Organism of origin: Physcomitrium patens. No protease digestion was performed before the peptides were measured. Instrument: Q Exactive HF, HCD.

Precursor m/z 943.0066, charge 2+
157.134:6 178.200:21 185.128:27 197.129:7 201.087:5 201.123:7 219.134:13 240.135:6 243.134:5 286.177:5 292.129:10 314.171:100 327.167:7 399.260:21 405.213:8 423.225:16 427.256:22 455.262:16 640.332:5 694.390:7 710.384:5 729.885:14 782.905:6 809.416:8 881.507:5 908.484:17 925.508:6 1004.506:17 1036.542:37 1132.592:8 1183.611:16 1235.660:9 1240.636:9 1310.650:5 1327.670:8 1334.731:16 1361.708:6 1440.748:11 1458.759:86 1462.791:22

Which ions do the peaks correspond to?
157.134 a2; 185.128 b2; 201.087 int AE; 201.123 y2-H2O; 219.134 y2; 240.135 int PAA; 243.134 int EI; 286.177 a3; 292.129 int FGS; 314.171 b3; 327.167 int PTQ; 399.260 a4; 405.213 y4-H2O; 423.225 y4; 427.256 b4; 455.262 int PTQK; 729.885 y14++; 881.507 b8; 1004.506 y10; 1132.592 y11; 1235.660 b12; 1334.731 b13; 1361.708 y13; 1440.748 y14-H2O; 1458.759 y14; 1462.791 b14

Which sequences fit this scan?
1) IAEIPTQKPAADVQFGSL [almost certain, 99%]

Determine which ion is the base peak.
Identity of m/z 314.171: b3 - the first 3 residues (IAE), charge 1+.